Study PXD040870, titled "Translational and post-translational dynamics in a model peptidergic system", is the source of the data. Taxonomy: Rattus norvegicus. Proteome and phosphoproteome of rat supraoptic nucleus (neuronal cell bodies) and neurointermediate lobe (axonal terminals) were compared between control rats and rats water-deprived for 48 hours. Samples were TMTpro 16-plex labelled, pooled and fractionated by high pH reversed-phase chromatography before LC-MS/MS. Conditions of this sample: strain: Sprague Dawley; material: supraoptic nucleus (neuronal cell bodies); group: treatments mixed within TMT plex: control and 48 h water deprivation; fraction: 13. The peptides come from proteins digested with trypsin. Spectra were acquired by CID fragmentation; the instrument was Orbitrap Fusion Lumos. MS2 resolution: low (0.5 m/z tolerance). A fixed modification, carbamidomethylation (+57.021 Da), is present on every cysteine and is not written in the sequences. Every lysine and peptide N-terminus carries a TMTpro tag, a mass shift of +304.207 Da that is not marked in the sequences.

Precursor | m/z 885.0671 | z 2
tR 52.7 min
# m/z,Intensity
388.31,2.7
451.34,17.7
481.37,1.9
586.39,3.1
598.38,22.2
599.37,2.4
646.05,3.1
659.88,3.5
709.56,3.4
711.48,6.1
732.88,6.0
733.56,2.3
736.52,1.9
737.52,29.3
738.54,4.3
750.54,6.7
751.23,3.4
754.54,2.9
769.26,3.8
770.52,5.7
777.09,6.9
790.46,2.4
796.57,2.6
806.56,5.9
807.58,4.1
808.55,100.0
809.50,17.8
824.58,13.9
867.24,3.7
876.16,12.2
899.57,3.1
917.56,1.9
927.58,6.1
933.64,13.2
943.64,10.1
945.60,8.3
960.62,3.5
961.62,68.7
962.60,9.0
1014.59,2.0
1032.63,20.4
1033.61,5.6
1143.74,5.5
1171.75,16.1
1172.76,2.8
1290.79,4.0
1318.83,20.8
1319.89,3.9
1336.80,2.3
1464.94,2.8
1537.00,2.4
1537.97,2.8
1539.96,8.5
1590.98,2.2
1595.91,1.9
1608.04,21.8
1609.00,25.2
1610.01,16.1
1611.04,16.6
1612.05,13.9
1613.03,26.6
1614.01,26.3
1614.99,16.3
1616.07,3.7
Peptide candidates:
#1 KSHPLFK | confident, 99%
Mods: only the fixed ones
Molecular formula: C65[13C]21H140N14[15N]6O18
Precursor mass error: +0.9 ppm
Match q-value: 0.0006
Order not shown by the fragments: none
Fragment matches: 451.34 is y1; 598.38 is y2; 711.48 is y3; 808.55 is y4; 945.60 is y5; 1032.63 is y6; 737.52 is b1; 824.58 is b2; 961.62 is b3; 1171.75 is b5; 586.39 is b5²⁺; 1318.83 is b6; 659.88 is b6²⁺; 790.46 is y4-H2O; 927.58 is y5-H2O; 1014.59 is y6-H2O; 806.56 is b2-H2O; 943.64 is b3-H2O; 709.56 is a1; 796.57 is a2; 933.64 is a3; 1143.74 is a5; 1290.79 is a6; 876.16 is parent-H2O²⁺; 599.37 is y2 M+1; 738.54 is b1 M+1; 809.50 is y4 M+1; 962.60 is b3 M+1; 1033.61 is y6 M+1; 1172.76 is b5 M+1; 1319.89 is b6 M+1